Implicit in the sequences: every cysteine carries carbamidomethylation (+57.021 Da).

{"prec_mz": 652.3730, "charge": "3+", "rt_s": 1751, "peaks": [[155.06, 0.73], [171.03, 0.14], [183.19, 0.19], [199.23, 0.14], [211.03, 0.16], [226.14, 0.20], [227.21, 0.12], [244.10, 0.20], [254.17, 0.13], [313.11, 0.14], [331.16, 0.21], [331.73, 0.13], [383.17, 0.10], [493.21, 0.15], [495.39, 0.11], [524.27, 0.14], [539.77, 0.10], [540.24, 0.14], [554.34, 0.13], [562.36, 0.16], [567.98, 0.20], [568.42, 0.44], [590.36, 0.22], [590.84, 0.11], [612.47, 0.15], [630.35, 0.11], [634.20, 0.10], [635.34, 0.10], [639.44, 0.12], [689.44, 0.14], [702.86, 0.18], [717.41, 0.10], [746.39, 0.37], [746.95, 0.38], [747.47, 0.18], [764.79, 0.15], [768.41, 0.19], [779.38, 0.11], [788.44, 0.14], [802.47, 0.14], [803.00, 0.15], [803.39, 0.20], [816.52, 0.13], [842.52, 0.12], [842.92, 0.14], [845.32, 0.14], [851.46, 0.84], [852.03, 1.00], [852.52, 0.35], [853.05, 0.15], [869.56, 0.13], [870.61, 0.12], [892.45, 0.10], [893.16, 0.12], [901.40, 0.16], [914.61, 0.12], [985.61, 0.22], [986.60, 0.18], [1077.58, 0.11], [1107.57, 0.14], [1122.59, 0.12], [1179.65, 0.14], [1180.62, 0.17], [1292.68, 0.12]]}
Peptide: GPVPLAQLGHAVQRPVGMK [99%]
Theoretical neutral mass: 1954.0935 Da | Precursor error: +1.9 ppm | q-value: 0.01
Annotation:
914.61: y8
985.61: y9
493.21: y9^2
1122.59: y10
1179.65: y11
590.36: y11^2
1292.68: y12
746.39: y14^2
803.39: y15^2
851.46: y16^2
568.42: y16^3
901.40: y17^2
155.06: b2
254.17: b3
226.14: a3
635.34: b13^2 or a7
986.60: y9 iso1

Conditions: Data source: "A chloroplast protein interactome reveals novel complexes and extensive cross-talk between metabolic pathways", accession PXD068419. Sample source (organism): Chlamydomonas reinhardtii. Recorded for this sample: material: cells; genotype: expressing Venus-3xFLAG-tagged chloroplast protein; treatment: anti-FLAG affinity purification; medium: TP medium, air bubbling, 150 umol photons m-2 s-1 light; extract: FLAG pull-down eluate, in-gel tryptic digest. Protease used: trypsin. Mass spectrometer: Orbitrap Fusion Lumos. MS2 resolution: low (0.5 m/z tolerance).